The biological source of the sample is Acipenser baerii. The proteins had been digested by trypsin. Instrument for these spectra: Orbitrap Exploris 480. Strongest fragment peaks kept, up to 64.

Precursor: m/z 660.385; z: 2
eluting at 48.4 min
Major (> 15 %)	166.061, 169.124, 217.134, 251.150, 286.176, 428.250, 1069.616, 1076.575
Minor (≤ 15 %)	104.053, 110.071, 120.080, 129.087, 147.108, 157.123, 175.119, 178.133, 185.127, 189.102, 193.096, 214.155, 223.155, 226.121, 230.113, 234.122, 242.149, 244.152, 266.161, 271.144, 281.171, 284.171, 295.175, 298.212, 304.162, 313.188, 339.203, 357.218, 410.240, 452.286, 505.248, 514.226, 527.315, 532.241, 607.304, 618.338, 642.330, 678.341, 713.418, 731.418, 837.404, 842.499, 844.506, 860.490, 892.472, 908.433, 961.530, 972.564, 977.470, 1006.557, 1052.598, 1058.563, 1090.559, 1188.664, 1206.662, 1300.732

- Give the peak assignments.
  immonium H at 110.07 | y1 at 175.12 | int(QI-CO) at 214.16 | a2 at 223.16 | int(QI) at 242.15 | b2 at 251.15 | b5-H2O++ at 286.18 | b5++ at 295.18 | int(PQI) at 339.20 | int(PQII) at 452.29 | y4 at 505.25 | y5 at 618.34 | y6-H2O at 713.42 | y6 at 731.42 | y7 at 844.51 | y8 at 972.56 | y9-NH3 at 1052.60 | y9 at 1069.62 | y10-H2O at 1188.66 | y10 at 1206.66

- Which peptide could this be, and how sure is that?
  IHPQIIISGWR 99%
Likely also present: IMNTFSVVPSPK, 2+, precursor 660.35. Ions: y4 at 428.25 | y5 at 527.32 | y8 at 860.49 | y9 at 961.53